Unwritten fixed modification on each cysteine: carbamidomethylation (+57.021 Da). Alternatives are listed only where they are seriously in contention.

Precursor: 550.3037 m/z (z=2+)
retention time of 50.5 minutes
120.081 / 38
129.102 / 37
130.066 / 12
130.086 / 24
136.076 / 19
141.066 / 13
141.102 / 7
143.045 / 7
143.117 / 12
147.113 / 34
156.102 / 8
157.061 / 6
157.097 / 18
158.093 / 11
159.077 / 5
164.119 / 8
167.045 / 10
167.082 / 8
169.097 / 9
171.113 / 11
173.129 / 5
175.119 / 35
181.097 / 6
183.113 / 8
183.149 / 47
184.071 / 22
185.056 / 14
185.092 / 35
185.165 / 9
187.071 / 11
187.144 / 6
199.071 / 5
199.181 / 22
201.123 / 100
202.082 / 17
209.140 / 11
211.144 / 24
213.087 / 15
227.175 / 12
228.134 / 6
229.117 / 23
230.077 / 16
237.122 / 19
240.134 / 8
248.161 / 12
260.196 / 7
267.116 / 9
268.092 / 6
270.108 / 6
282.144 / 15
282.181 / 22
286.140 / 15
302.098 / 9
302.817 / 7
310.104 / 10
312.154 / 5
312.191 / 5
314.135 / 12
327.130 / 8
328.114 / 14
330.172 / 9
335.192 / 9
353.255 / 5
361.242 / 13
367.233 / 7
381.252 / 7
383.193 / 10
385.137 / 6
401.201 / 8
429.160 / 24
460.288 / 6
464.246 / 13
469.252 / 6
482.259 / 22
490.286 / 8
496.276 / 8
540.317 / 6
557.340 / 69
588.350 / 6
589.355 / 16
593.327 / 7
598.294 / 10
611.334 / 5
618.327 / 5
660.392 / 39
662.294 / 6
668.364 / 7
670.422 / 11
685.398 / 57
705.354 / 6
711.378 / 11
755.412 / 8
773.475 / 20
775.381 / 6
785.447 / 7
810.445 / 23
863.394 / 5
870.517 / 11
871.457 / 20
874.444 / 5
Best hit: NDPLAVETIK (prob. 99%)
Modifications: none | Elemental formula: C48H82N12O17 | Calculated monoisotopic mass: 1098.5921 Da | Bond coverage: 8 of 9 | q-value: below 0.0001 | Protein's organism: Proteus mirabilis | Precursor neutral mass: 1098.593 Da
Ion assignments: 147.113 y1+, 260.196 y2+, 361.242 y3+, 490.286 y4+, 589.355 y5+, 660.392 y6+, 773.475 y7+, 230.077 b2+, 327.130 b3+, 129.102 y1-H2O+, 130.086 y1-NH3+, 310.104 b3-NH3+, 202.082 a2+

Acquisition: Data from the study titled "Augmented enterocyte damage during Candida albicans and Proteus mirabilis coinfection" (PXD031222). Species listed for the study: Candida albicans and Proteus mirabilis HI4320. Recorded for this sample: strain: HI4320; medium: KBM cell culture medium; treatment: none (unconditioned medium); time: 5 h. Cleavage enzyme: trypsin. Mass spectrometer: Q Exactive HF.